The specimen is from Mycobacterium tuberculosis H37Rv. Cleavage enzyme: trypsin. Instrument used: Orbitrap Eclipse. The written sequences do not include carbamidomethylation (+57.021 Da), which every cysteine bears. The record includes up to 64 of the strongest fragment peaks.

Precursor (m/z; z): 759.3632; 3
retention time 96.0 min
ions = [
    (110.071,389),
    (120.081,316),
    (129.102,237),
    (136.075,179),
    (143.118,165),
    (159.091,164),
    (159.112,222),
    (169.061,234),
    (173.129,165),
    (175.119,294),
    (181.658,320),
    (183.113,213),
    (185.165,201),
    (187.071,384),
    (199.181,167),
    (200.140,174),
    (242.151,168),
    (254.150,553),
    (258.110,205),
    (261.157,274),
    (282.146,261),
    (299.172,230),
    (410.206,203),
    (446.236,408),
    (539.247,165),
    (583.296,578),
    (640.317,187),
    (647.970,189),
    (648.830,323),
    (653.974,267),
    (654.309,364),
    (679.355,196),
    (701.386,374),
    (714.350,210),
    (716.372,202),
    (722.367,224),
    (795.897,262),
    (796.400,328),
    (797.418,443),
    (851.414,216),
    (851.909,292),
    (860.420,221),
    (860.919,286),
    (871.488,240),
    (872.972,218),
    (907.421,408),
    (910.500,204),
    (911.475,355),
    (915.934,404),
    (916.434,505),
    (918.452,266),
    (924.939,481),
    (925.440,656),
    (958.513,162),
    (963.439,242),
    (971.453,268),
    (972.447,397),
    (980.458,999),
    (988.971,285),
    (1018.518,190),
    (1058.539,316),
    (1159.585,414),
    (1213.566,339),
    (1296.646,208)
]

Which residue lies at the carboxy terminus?
It is lysine (K).

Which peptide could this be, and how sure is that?
EGIQEEFFHTFNTLHNANK, 99%

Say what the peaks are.
ion	m/z
y(2)	261.157
y(4)	446.236
y(5)	583.296
y(7)	797.418
y(8)	911.475
y(9)	1058.539
y(10)	1159.585
y(11)	1296.646
y(11)++	648.830
y(12)++	722.367
y(13)++	795.897
y(14)++	860.420
y(15)++	924.939
y(16)++	988.971
b(2)	187.071
b(15)++	915.934
y(1)-H2O	129.102
y(6)-NH3	679.355
y(11)-NH3++	640.317
y(14)-H2O++	851.414
y(14)-NH3++	851.909
y(15)-NH3++	916.434
y(16)-NH3++	980.458
b(2)-H2O	169.061
b(3)-H2O	282.146
b(4)-H2O	410.206
b(5)-H2O	539.247
b(15)-NH3++	907.421
internal-IQ	242.151
internal-QE	258.110
internal-GIQ	299.172
imm. H	110.071
imm. F	120.081
y(13)++ isotope	796.400
y(14)++ isotope	860.919
y(15)++ isotope	925.440

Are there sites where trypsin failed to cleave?
Zero missed sites.

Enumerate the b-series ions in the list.
b2 and b15.

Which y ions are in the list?
y2, y4, y5, y7, y8, y9, y10, y11, y12, y13, y14, y15 and y16.